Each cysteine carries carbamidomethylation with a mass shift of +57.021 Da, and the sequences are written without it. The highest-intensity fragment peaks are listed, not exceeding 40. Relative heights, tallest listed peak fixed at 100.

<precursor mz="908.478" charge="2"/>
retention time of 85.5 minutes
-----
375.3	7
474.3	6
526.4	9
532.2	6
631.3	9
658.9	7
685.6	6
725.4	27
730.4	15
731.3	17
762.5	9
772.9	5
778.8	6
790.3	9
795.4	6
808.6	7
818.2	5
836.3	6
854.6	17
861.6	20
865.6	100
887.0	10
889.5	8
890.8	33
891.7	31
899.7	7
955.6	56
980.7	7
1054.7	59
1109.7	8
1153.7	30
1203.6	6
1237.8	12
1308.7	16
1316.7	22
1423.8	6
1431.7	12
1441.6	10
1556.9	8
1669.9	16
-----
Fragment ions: y4 (526.4), y6 +AQ (725.4), y7 +E (854.6), y8 +T (955.6), y9 +V (1054.7), y10 +V (1153.7), y11 +Y (1316.7), y11++ (658.9), y12 +D (1431.7), y13++ +L (772.9), y14++ +A (808.6), b7 (762.5), b8 +V (861.6), b14 (1556.9), b15 +L (1669.9), p-H2O++ (899.7)
Peptide matches:
1) LSALDYVVTEAQHELK: 0.99
Formula: C81H130N20O27; Monoisotopic mass: 1814.9414 Da; Intensity explained: 47%; Observed mass: 1814.941 Da

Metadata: Sample origin: Saccharomyces cerevisiae. The sample: material: daughter cells; treatment: alpha-factor synchronization; time: one cell cycle after G1 release; fraction: fraction 5. Protein digestion was performed with trypsin. Note that the instrument was LTQ Orbitrap. Fragment masses are of low resolution, good to about 0.5 m/z.